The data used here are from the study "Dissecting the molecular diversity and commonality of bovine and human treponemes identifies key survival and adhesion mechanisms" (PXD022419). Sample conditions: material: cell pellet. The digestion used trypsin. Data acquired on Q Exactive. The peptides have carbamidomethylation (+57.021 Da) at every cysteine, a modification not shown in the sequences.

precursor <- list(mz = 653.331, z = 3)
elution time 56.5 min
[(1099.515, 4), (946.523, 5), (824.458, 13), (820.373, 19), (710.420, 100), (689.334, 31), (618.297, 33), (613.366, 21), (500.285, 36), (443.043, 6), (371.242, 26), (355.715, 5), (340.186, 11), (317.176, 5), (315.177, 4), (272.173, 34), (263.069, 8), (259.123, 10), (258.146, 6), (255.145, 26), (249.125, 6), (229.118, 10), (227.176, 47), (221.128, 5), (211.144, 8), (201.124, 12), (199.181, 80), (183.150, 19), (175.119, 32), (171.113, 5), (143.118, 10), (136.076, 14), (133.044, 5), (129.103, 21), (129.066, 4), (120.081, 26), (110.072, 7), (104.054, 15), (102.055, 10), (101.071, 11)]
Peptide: LIVESGLM[+15.9949]DCNPIEVPR (confidence 99%)
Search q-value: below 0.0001
Peaks accounted for: {"immonium E": 102.055, "immonium M": 104.054, "immonium C(cam)": 133.044, "internal GL-28": 143.118, "internal GL": 171.113, "y1": 175.119, "internal PI-28": 183.150, "a2": 199.181, "internal VE-28": 201.124, "internal PI": 211.144, "b2": 227.176, "internal VE": 229.118, "y2-17": 255.145, "internal SGL": 258.146, "internal M[+15.9949]D": 263.069, "y2": 272.173, "internal PIE": 340.186, "y6^2": 355.715, "y3": 371.242, "y4": 500.285, "y5": 613.366, "y6": 710.420, "y7": 824.458, "y9": 1099.515}